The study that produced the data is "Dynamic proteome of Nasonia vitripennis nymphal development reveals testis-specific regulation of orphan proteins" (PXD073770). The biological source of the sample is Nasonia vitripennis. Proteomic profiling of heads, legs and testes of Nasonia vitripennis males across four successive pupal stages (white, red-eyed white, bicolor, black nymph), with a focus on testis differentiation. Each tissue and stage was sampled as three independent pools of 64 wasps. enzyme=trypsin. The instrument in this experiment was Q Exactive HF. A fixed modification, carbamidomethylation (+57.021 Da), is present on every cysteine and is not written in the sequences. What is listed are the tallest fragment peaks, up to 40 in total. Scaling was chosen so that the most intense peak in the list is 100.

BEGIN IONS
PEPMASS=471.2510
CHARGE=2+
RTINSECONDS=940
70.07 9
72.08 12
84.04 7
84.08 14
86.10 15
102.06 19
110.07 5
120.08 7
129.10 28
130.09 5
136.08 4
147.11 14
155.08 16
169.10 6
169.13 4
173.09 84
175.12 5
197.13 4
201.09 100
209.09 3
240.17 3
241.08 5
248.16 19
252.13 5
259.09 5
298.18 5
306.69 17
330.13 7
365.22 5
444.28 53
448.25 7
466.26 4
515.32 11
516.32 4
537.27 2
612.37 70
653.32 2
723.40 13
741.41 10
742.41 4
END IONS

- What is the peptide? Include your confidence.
  AEEPAPVTK (confident)

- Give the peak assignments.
    70.07 immonium P
  72.08 immonium V
  84.04 immonium E-H2O
  84.08 immonium K-NH3
  102.06 immonium E
  129.10 y1-H2O
  130.09 y1-NH3
  147.11 y1
  169.10 int(PA)
  169.13 int(PV-CO)
  173.09 a2
  197.13 int(PV)
  201.09 b2
  241.08 int(EE-H2O)
  248.16 y2
  259.09 int(EE)
  298.18 y6-NH3(2+)
  306.69 y6(2+)
  330.13 b3
  365.22 int(PAPV)
  444.28 y4
  466.26 int(PAPVT)
  515.32 y5
  612.37 y6
  723.40 y7-H2O
  741.41 y7

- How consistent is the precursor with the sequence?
  The expected m/z is 471.2506, making the error +0.9 ppm.

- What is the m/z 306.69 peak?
  The ion y6(2+) accounts for m/z 306.69: the last 6 residues (PAPVTK), charge 2+.

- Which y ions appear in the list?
  y1, y2, y4, y5, y6 and y7.

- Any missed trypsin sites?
  It has none.